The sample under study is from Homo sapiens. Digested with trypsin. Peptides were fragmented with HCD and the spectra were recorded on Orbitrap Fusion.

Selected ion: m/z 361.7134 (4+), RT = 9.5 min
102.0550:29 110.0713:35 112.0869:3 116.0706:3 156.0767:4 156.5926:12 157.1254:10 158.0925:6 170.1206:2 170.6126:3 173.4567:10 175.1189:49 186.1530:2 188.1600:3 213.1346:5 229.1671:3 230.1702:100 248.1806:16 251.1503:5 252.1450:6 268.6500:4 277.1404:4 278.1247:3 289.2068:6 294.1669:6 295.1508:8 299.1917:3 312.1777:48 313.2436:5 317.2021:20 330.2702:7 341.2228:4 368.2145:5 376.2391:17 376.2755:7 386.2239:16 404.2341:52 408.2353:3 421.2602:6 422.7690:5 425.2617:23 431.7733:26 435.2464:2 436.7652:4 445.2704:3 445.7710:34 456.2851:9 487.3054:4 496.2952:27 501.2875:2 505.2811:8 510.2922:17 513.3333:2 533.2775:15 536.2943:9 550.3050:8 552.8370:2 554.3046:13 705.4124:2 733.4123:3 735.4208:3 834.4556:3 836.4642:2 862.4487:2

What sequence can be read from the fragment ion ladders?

A neutral mass of 1442.824 Da follows from the precursor at m/z 361.7134 with charge 4+.

y ions: C-terminus first, starting mass water plus a proton (19.018):
y1 175.1189: +156.1011 = R
y2 312.1777: +137.0588 = H
y3 425.2617: +113.0840 = L/I
y4 554.3046: +129.0429 = E
Remaining mass between the last y ion and MH+: 889.53 = a gap, not read here

b series, read from the N-terminus, starting from a proton (1.007):
b1 317.2021: +316.1948 = S with the terminal +229.16
b2 404.2341: +87.0320 = S
b3 533.2775: +129.0434 = E

Joining the ladders at b 533.2775 and y 554.3046: 357.26 = K(+229.16)

It matches [+229.1629]-SSEK[+229.1629]ELHR, which is 1442.825 Da by calculation. Caveat: nothing in these steps tells L from I.

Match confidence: 99%
Annotation: 175.1189 is y1, 312.1777 is y2, 156.5926 is y2^2, 425.2617 is y3, 213.1346 is y3^2, 554.3046 is y4, 456.2851 is y5^2, 317.2021 is b1, 404.2341 is b2, 533.2775 is b3, 445.7710 is b4^2, 510.2922 is b5^2, 158.0925 is y1-NH3, 294.1669 is y2-H2O, 295.1508 is y2-NH3, 408.2353 is y3-NH3, 536.2943 is y4-H2O, 268.6500 is y4-H2O^2, 386.2239 is b2-H2O, 436.7652 is b4-H2O^2, 501.2875 is b5-H2O^2, 289.2068 is a1, 376.2391 is a2, 505.2811 is a3, 251.1503 is internal LH, 487.3054 is internal EK[+229.1629], 102.0550 is imm. E, 110.0713 is imm. H, 112.0869 is imm. R-NH3, 230.1702 is tag ion